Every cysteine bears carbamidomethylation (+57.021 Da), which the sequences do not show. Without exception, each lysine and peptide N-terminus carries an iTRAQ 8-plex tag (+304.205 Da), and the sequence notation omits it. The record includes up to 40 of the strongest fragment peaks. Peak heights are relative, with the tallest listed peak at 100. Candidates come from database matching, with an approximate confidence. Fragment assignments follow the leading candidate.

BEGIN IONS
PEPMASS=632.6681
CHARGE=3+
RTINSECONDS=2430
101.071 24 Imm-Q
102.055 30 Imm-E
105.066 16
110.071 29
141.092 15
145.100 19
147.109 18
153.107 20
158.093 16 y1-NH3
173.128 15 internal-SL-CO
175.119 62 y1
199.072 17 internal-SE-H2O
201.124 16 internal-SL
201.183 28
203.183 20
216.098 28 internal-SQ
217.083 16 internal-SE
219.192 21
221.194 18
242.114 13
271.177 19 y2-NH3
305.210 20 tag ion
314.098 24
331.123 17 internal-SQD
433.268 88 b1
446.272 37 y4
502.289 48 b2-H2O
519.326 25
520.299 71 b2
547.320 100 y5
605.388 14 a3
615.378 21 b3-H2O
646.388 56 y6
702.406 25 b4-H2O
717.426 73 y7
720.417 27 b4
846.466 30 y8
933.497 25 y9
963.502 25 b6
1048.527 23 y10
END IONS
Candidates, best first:
1) QSLSQDSEAVTSALR (very high, 99%)
PTMs: only the fixed ones
Formula: C71[13C]7H134N23[15N]O30
Theoretical neutral mass: 1894.9903 Da
Precursor mass error: -4.1 ppm
Intensity explained: 78%
Cleavages seen: 11 of 14
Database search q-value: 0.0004
Order not fixed by the main ion series: L3-S4, S12-L14

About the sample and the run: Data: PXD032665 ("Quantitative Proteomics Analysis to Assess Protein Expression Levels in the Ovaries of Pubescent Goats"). The sample comes from Capra hircus. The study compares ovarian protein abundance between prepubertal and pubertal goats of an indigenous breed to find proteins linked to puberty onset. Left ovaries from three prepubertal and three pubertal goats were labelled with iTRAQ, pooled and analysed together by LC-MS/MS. Experimental condition: strain: Anhui white goat; material: ovary; itraq mix: prepubertal and pubertal ovaries. The digesting enzyme was trypsin. Instrument of acquisition: Q Exactive HF.